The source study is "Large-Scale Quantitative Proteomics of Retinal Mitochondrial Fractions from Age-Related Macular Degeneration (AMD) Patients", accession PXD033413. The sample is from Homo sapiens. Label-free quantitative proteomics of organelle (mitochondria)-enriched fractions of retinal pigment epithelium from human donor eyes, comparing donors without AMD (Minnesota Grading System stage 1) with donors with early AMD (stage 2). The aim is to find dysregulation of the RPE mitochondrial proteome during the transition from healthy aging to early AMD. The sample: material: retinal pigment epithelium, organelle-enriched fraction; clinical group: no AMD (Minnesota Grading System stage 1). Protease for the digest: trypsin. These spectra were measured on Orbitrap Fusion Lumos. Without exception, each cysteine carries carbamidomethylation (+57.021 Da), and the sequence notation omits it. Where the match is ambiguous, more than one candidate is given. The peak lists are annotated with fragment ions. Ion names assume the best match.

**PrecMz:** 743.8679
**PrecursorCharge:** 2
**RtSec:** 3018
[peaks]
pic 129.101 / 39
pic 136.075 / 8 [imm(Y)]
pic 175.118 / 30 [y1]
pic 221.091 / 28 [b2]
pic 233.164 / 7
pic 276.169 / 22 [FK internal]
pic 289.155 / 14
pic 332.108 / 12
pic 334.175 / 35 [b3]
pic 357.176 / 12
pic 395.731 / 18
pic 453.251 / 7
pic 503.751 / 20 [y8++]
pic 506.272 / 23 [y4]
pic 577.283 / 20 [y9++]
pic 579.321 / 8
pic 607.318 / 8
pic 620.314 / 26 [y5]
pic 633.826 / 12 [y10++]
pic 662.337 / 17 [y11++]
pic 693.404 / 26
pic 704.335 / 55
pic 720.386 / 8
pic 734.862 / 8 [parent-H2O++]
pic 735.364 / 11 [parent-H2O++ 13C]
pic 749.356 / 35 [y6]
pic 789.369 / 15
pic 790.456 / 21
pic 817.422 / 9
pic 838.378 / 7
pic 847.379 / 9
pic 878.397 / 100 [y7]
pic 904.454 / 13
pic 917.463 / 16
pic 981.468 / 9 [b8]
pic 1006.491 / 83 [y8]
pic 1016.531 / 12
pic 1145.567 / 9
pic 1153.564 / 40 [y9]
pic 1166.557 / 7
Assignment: YGLFKEENPYAR
Confidence: 99%
Other candidates: n/a
PTMs: none
Chemical formula: C69H99N17O20
Calculated mass: 1485.7252 Da
Error: -2.7 ppm
Matched intensity: 61%
Bond coverage: 9 of 11
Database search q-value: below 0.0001
Protein's organism: Homo sapiens
Neutral mass: 1485.721 Da
Likely co-fragmented peptide: LENIHLAGQMMHCSACSENPPAGIAHK, 4+, precursor 744.09. Ions: b3 357.176, b5 607.318, y7 693.404, y8 790.456